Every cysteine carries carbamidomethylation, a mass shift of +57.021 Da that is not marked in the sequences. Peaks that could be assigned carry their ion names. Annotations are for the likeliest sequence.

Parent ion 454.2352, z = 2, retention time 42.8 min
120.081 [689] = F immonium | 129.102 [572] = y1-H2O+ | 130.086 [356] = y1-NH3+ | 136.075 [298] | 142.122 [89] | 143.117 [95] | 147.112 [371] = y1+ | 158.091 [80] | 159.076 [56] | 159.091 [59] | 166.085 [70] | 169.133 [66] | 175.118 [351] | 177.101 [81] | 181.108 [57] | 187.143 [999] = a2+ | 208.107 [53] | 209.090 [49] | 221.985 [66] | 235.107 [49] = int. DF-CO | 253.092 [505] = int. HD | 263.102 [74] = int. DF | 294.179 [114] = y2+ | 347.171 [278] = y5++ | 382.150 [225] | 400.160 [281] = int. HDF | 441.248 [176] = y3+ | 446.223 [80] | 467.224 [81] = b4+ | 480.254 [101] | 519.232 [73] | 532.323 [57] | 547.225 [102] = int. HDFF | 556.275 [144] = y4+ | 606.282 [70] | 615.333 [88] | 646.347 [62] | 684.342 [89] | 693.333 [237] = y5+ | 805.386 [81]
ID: TIHDFFK (high)
Elemental formula: C44H62N10O11
Intensity explained: 68%
Bond coverage: 5 of 6
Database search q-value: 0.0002
Protein match: Claspin (Clspn, Q80YR7)
Species: Mus musculus
Measured neutral mass: 906.456 Da

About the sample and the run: organism=Mus musculus. Recorded for this sample: material: male germ cells; fraction: fraction 4. Proteolysis: trypsin. The peptide ions were fragmented by HCD; the mass spectrometer was Q Exactive HF.